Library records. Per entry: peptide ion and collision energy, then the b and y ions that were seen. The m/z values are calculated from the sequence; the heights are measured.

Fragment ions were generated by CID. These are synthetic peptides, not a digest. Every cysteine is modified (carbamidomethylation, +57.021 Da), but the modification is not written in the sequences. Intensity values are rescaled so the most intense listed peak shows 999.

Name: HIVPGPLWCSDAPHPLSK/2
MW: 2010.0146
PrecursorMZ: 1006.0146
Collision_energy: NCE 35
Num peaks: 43
347.229 6 y3
350.219 137 b3
444.282 120 y4
447.271 3 b4
476.248 1 y9++
504.293 14 b5
556.264 1 y10++
574.289 1 b10++
581.341 31 y5
601.346 2 b6
631.803 3 b11++
649.303 2 y11++
667.322 1 b12++
678.393 66 y6
705.845 3 y12++
714.430 31 b7
715.848 14 b13++
749.430 265 y7
754.372 19 y13++
782.882 41 y14++
784.377 19 b14++
831.409 719 y15++
832.904 40 b15++
880.943 876 y16++
889.446 85 b16++
900.509 34 b8
951.489 34 y9
1060.540 23 b9
1111.520 61 y10
1147.572 8 b10
1262.599 254 b11
1297.599 55 y11
1333.636 85 b12
1410.683 7 y12
1430.688 8 b13
1507.736 46 y13
1564.758 37 y14
1567.747 125 b14
1661.810 999 y15
1760.879 145 y16
1777.884 1 b16
1864.916 1 b17
1873.963 3 y17

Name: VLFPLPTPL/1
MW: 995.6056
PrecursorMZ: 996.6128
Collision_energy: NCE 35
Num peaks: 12
330.202 2 y3
360.228 7 b3
427.255 427 y4
457.281 25 b4
540.339 62 y5
570.365 263 b5
637.392 999 y6
667.418 21 b6
768.465 593 b7
784.460 520 y7
865.518 140 b8
897.544 8 y8

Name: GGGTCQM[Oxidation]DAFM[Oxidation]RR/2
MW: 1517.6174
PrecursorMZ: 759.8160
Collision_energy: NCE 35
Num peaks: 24
273.119 3 b4
331.220 2 y2
406.198 1 y6++
433.150 4 b5
478.255 2 y3
479.715 3 y7++
561.209 7 b6
623.760 11 y9++
625.324 1 y4
672.760 6 b12++
674.284 11 y10++
696.361 999 y5
702.794 28 y11++
708.244 12 b7
731.305 18 y12++
811.388 3 y6
823.271 104 b8
894.308 3 b9
958.423 1 y7
1041.376 3 b10
1188.412 2 b11
1246.513 1 y9
1344.513 14 b12
1461.603 1 y12

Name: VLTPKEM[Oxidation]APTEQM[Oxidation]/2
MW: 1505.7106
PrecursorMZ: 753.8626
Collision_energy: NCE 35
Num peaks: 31
213.160 5 b2
294.112 54 y2
314.207 53 b3
334.703 1 b6++
408.220 4 b7++
411.260 2 b4
423.154 11 y3
492.265 4 b9++
524.202 14 y4
539.355 11 b5
548.736 7 y9++
597.263 999 y10++
607.310 33 b11++
621.255 365 y5
647.786 909 y11++
668.398 47 b6
671.340 121 b12++
692.292 129 y6
704.328 34 y12++
815.433 73 b7
839.327 33 y7
886.470 268 b8
968.370 40 y8
983.523 12 b9
1084.571 48 b10
1096.465 15 y9
1193.518 199 y10
1213.613 135 b11
1294.565 49 y11
1341.672 44 b12
1407.649 1 y12

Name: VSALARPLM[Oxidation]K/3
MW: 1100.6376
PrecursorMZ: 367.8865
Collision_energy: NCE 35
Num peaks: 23
147.113 4 y1
187.108 112 b2
204.120 2 y3++
252.646 3 y4++
258.145 8 b3
294.148 5 y2
299.687 20 b6++
330.697 10 y5++
348.214 4 b7++
366.215 1 y6++
371.229 1 b4
404.756 1 b8++
407.232 1 y3
442.266 2 b5
458.276 991 y8++
478.273 7 b9++
501.792 999 y9++
504.285 19 y4
598.367 1 b6
660.386 1 y5
695.420 1 b7
731.423 2 y6
844.507 1 y7

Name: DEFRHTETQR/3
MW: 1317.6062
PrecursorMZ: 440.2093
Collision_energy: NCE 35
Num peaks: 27
152.092 1 y2++
175.119 97 y1
202.616 9 y3++
245.077 188 b2
267.138 4 y4++
274.627 25 b4++
303.178 85 y2
317.661 156 y5++
343.156 194 b5++
386.191 93 y6++
392.145 112 b3
393.680 244 b6++
404.225 670 y3
458.201 166 b7++
464.241 226 y7++
508.725 61 b8++
533.268 429 y4
537.776 999 y8++
548.246 106 b4
572.755 118 b9++
602.297 46 y9++
634.315 292 y5
685.305 326 b5
771.374 20 y6
786.353 7 b6
915.396 4 b7
1016.443 5 b8

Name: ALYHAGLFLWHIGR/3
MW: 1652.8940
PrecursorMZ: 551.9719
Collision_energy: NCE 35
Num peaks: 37
173.116 8 y3++
175.119 24 y1
185.128 61 b2
232.140 118 y2
241.645 209 y4++
243.129 12 b4++
307.158 10 b6++
334.685 175 y5++
345.224 389 y3
348.192 32 b3
363.700 8 b7++
464.761 108 y7++
482.283 813 y4
485.251 213 b4
493.777 50 b9++
521.303 56 y8++
549.814 1 y9++
556.288 47 b5
585.333 454 y10++
613.309 27 b6
653.862 999 y11++
655.346 378 b11++
668.363 674 y5
711.888 126 b12++
726.393 148 b7
735.394 939 y12++
740.398 31 b13++
781.447 157 y6
791.936 13 y13++
873.462 300 b8
928.515 77 y7
986.546 286 b9
1041.599 7 y8
1098.621 56 y9
1169.658 39 y10
1172.625 91 b10
1306.717 1 y11

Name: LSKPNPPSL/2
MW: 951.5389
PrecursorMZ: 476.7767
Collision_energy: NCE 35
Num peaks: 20
201.123 276 b2
219.134 51 y2
270.661 1 b5++
316.187 194 y3
319.187 34 b6++
329.218 269 b3
367.713 226 b7++
376.719 36 y7++
411.229 312 b8++
413.239 988 y4
420.235 78 y8++
426.271 14 b4
527.282 13 y5
540.314 667 b5
624.335 999 y6
637.367 159 b6
734.420 80 b7
752.430 779 y7
821.452 205 b8
839.462 324 y8

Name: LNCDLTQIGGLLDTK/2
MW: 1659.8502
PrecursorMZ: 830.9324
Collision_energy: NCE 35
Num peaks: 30
228.134 1 b2
248.160 38 y2
363.187 86 y3
388.165 28 b3
476.271 161 y4
503.192 57 b4
523.298 1 y10++
589.356 81 y5
616.276 97 b5
637.354 10 y12++
646.377 192 y6
703.398 999 y7
717.324 312 b6
717.369 312 y13++
774.390 72 y14++
816.483 338 y8
845.382 90 b7
944.541 199 y9
958.466 348 b8
1015.488 45 b9
1045.589 336 y10
1072.509 222 b10
1158.673 125 y11
1185.593 113 b11
1273.700 118 y12
1298.677 135 b12
1413.704 170 b13
1433.730 87 y13
1514.752 28 b14
1547.773 1 y14

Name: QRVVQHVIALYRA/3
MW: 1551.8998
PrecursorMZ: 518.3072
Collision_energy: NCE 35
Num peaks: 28
192.621 1 b3++
205.113 31 y3++
242.156 15 b4++
246.156 8 y2
285.167 6 b2
297.174 11 y5++
306.185 17 b5++
374.714 457 b6++
384.235 17 b3
403.250 44 y7++
409.219 56 y3
424.248 560 b7++
480.791 180 b8++
483.304 154 b4
522.303 21 y4
572.851 79 b10++
585.343 13 y10++
593.341 298 y5
611.362 107 b5
634.877 30 y11++
654.383 27 b11++
706.425 503 y6
732.433 999 b12++
748.421 91 b6
805.493 88 y7
847.490 26 b7
942.552 4 y8
1031.611 2 b9

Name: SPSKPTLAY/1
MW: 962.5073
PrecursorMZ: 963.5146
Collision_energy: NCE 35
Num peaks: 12
272.124 5 b3
366.202 14 y3
400.219 134 b4
467.250 5 y4
497.272 14 b5
564.303 411 y5
598.320 139 b6
692.398 276 y6
711.404 655 b7
779.430 238 y7
782.441 999 b8
876.483 20 y8